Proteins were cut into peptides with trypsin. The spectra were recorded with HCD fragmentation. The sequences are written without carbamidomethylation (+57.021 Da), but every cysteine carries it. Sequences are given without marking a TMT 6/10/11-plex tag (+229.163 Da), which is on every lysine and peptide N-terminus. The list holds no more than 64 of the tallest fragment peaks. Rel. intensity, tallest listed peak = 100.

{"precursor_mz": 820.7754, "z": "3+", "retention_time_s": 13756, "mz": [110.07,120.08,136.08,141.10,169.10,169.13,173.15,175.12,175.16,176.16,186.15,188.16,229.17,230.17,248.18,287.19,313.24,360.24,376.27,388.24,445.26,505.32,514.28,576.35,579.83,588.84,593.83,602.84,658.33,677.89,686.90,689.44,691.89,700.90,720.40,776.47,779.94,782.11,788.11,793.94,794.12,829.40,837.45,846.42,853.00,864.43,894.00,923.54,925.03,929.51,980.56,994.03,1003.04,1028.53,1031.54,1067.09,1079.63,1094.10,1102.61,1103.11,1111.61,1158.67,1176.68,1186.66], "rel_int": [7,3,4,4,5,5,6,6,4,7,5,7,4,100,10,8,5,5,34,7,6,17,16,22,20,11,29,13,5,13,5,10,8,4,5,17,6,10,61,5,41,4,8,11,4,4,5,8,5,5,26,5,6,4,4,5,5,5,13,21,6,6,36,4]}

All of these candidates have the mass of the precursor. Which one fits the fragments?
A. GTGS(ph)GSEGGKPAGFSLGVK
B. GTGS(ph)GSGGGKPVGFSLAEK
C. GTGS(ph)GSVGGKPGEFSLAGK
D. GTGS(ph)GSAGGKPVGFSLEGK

Select B (GTGS(ph)GSGGGKPVGFSLAEK).

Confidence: 0.90
Other candidates: GTGSGS(ph)GGGKPVGFSLAEK [0.10]
Ions assigned (best match):
* 376.27 = y1
* 505.32 = y2
* 576.35 = y3
* 689.44 = y4
* 776.47 = y5
* 923.54 = y6
* 980.56 = y7
* 1079.63 = y8
* 1176.68 = y9
* 588.84 = y9++
* 853.00 = y13++
* 925.03 = y15++
* 287.19 = b1
* 388.24 = b2
* 445.26 = b3
* 1158.67 = y9-H2O
* 579.83 = y9-H2O++
* 1028.53 = y17-NH3++
* 514.28 = b4-H3PO4
* 658.33 = b6-H3PO4
* 829.40 = b9-H3PO4
* 1186.66 = b10-H3PO4
* 593.83 = b10-H3PO4++
* 691.89 = b12-H3PO4++
* 720.40 = b13-H3PO4++
* 793.94 = b14-H3PO4++
* 837.45 = b15-H3PO4++
* 894.00 = b16-H3PO4++
* 929.51 = b17-H3PO4++
* 994.03 = b18-H3PO4++
* 360.24 = a2
* 788.11 = prec-H3PO4+++
* 120.08 = immonium F
* 230.17 = cleaved tag